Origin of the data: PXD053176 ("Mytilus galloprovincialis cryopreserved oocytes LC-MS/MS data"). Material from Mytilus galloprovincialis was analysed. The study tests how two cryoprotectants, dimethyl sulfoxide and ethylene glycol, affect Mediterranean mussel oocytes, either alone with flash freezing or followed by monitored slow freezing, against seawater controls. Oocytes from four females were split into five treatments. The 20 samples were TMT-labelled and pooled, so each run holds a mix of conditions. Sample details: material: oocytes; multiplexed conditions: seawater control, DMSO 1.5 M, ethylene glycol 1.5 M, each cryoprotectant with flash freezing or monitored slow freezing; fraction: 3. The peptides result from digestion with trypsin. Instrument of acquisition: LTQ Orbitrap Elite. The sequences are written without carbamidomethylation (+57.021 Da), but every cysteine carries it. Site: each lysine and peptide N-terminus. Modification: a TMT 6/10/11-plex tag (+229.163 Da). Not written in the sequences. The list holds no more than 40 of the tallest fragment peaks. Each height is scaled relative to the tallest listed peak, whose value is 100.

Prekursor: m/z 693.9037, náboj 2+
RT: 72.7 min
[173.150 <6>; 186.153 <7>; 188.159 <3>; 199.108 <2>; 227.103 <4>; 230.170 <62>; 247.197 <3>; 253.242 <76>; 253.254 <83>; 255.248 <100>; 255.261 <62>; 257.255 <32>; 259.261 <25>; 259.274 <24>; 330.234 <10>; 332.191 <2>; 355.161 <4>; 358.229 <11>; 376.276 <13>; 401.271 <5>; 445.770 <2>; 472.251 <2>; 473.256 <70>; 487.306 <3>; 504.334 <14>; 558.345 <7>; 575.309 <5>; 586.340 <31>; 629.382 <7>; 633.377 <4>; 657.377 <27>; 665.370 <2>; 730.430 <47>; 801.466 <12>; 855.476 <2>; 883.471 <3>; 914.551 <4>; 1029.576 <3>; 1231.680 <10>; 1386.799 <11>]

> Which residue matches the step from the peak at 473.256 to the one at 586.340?
Here the gap is 113.084, a match for leucine or isoleucine (L/I) with its residue mass of 113.084.

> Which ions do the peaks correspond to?
376.276 y1 +K
504.334 y2 +Q
633.377 y3 +E
730.430 y4 +P
801.466 y5 +A
914.551 y6 +L
1029.576 y7 +D
358.229 b1 +Q
473.256 b2 +D
586.340 b3 +L
657.377 b4 +A
883.471 b6 +PE
487.306 y2-NH3
330.234 a1
558.345 a3
629.382 a4
855.476 a6
1386.799 parent
355.161 int. PEQ
230.170 whole tag

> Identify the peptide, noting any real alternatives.
1. QDLAPEQK - near certain, 99%

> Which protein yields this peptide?
Vitellogenin domain-containing protein (MGAL_10B068583, A0A8B6DJL7), residues 579 to 586.

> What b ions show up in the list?
b1, b2, b3, b4 and b6.

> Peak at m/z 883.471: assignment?
The signal at m/z 883.471 is annotated b6: the first 6 residues (QDLAPE), charge 1+.